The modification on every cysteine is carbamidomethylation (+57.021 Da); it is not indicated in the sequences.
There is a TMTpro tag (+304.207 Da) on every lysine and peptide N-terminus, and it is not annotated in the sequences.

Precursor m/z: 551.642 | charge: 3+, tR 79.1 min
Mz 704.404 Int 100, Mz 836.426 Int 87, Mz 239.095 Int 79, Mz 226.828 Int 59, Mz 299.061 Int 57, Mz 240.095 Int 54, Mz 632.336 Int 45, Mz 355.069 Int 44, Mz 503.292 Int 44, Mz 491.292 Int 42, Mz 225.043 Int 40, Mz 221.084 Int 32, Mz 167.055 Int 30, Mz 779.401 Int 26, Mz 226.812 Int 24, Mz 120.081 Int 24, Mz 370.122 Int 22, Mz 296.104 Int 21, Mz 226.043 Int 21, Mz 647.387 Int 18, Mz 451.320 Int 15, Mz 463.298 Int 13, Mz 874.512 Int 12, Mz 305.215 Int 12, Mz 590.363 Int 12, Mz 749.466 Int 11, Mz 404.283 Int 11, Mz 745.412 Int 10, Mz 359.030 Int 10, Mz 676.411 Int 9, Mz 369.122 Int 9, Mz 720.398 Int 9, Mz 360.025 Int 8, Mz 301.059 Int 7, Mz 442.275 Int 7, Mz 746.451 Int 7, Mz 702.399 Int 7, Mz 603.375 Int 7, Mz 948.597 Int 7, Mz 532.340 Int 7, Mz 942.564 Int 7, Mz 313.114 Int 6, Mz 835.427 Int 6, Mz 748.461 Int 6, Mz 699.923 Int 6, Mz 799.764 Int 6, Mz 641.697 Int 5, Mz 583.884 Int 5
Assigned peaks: y4 at 503.292, y5 at 632.336, y6 at 779.401, y7 at 836.426, b1 at 491.292, b2 at 590.363, b3 at 647.387, b4 at 704.404, b6 at 874.512, a1 at 463.298, a4 at 676.411, immonium F at 120.081, whole tag at 305.215
Proposed peptide: WVGGIGFESQIR
Estimated confidence: 99%
Modified residues: only the fixed ones | Calculated monoisotopic mass: 1651.9007 Da | Bond coverage: 8 of 11 | Source protein: Osmotically inducible protein C (yhfA, Q6ML55) | Species: Bdellovibrio bacteriovorus | Order not shown by the fragments: S9-R12

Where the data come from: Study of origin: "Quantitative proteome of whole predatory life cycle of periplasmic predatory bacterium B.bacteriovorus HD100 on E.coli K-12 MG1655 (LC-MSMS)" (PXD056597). This sample is of Bdellovibrio bacteriovorus HD100 origin. Conditions of this sample: strain: HD100 and K-12 MG1655; material: cell pellet; genotype: wild type; medium: Ca/HEPES buffer. Proteins were proteolysed with trypsin. The experiment used Orbitrap Fusion Lumos as its mass spectrometer.